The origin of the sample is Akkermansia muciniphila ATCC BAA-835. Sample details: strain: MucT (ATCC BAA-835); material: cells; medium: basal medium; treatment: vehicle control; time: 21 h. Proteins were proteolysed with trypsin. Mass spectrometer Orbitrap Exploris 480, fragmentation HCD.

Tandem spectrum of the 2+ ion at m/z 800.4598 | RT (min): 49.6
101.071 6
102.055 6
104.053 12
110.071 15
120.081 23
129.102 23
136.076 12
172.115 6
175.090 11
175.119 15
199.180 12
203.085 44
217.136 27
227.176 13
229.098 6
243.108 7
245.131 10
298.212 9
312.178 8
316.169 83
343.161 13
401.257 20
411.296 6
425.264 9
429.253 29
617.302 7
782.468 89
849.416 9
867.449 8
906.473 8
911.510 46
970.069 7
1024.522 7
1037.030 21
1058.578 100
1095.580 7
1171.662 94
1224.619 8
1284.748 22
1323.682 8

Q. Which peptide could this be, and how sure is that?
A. MALILFEPFIIHR
P(correct): 99%

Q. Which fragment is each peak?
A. 175.119 = y1; 312.178 = y2; 425.264 = y3; 782.468 = y6; 911.510 = y7; 1058.578 = y8; 1171.662 = y9; 1284.748 = y10; 203.085 = b2; 316.169 = b3; 429.253 = b4; 175.090 = a2; 401.257 = a4; 199.180 = internal LI-CO; 227.176 = internal LI; 245.131 = internal PF; 298.212 = internal ALI; 411.296 = internal ALIL; 102.055 = immonium E; 104.053 = immonium M; 110.071 = immonium H; 120.081 = immonium F

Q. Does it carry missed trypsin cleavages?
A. Missed sites: 0.